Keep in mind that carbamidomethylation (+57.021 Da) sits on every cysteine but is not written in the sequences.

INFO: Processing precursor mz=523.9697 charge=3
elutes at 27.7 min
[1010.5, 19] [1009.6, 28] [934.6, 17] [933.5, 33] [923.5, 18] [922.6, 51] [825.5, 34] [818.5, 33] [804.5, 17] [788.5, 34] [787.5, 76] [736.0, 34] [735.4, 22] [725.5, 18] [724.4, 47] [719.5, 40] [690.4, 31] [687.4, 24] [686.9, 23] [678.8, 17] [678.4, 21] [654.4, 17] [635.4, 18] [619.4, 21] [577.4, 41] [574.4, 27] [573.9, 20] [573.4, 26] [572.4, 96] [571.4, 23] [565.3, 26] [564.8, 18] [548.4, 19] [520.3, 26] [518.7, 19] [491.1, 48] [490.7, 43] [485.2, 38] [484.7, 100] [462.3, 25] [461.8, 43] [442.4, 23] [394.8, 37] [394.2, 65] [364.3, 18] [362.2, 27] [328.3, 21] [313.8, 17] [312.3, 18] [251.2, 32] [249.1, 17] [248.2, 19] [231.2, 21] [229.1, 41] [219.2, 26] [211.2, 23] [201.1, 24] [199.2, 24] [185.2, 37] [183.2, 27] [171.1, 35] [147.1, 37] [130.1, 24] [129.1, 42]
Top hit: VIKEALEPAVMLEK
P(correct): 0.99
Molecular formula: C71H124N16O21S
Calculated monoisotopic mass: 1568.8848 Da
Share of listed intensity explained: 25%
Cleavages seen: 8 of 13
Protein's organism: Nitrosopumilus maritimus
Observed mass: 1568.887 Da
Residues the ladder does not order: I2-K3, E4-L6, M11-E13
Annotated peaks:
ion	m/z
y(1)	147.1
y(4)	520.3
y(5)	619.4
y(6)	690.4
y(7)	787.5
y(7)²⁺	394.2
y(13)²⁺	736.0
y(13)³⁺	491.1
b(3)²⁺	171.1
b(6)	654.4
y(1)-H2O	129.1
a(2)	185.2
y(7) isotope	788.5

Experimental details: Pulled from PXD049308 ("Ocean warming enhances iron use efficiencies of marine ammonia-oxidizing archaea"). In terms of species, the sample is from Nitrosopumilus maritimus SCM1. The sample: strain: SCM1; material: whole cells; medium: trace metal clean medium with 1 mM ammonia. Proteins were proteolysed with trypsin. Measured on Orbitrap Fusion. Fragments were measured at unit resolution, so match them within 0.5 m/z.